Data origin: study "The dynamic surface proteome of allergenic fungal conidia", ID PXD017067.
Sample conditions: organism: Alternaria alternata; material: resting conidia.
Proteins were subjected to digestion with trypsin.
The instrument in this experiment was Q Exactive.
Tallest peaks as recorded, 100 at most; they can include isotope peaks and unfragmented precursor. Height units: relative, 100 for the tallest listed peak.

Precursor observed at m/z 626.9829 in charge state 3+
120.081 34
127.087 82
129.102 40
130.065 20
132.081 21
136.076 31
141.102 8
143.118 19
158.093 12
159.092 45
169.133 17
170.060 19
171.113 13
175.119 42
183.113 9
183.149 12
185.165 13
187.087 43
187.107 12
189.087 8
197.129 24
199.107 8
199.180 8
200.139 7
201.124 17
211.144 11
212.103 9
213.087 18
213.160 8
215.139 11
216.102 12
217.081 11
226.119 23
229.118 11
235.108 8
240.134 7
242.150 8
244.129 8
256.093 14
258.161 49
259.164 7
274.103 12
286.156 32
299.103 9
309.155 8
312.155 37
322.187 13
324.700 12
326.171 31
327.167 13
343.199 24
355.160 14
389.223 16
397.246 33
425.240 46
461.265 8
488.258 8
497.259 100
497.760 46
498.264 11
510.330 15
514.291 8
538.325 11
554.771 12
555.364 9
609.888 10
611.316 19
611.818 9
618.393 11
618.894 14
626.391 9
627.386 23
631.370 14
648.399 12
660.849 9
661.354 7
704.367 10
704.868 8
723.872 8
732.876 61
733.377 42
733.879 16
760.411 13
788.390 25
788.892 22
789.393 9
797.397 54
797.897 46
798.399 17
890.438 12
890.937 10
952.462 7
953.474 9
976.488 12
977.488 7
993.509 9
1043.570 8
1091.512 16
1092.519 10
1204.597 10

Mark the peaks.
175.119 y1 +R | 322.187 y2 +F | 648.399 y5 +GIR | 324.700 y5++ | 389.223 y6++ +E | 993.509 y8 +SE | 497.259 y8++ | 554.771 y9++ +D | 611.316 y10++ +L | 660.849 y11++ +V | 704.367 y12++ +S | 732.876 y13++ +G | 797.397 y14++ +E | 890.438 y15++ +W | 286.156 b2 +VW | 158.093 y1-NH3 | 461.265 y3-NH3 | 631.370 y5-NH3 | 760.411 y6-NH3 | 976.488 y8-NH3 | 488.258 y8-H2O++ | 1091.512 y9-NH3 | 1204.597 y10-NH3 | 723.872 y13-H2O++ | 788.390 y14-H2O++ | 258.161 a2 | 143.118 int. GI-CO | 171.113 int. GI | 185.165 int. VL-CO | 187.107 int. SV | 189.087 int. SE-CO | 201.124 int. LD-CO | 213.160 int. VL | 217.081 int. SE | 226.119 int. GSV-H2O | 229.118 int. LD | 244.129 int. GSV | 256.093 int. EGS-H2O | 274.103 int. EGS | 120.081 Imm-F | 159.092 Imm-W | 259.164 a2 isotope | 497.760 y8++ isotope | 498.264 y8++ 2nd isotope | 611.818 y10++ isotope | 661.354 y11++ isotope | 704.868 y12++ isotope | 733.377 y13++ isotope | 733.879 y13++ 2nd isotope | 788.892 y14-H2O++ isotope | 789.393 y14-H2O++ 2nd isotope | 797.897 y14++ isotope | 798.399 y14++ 2nd isotope | 890.937 y15++ isotope | 977.488 y8-NH3 isotope | 1092.519 y9-NH3 isotope

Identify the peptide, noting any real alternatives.
VWEGSVLDSEEGIRFR - firm, 99%

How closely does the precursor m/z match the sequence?
That is an error of -0.2 ppm, since the calculated m/z is 626.9830.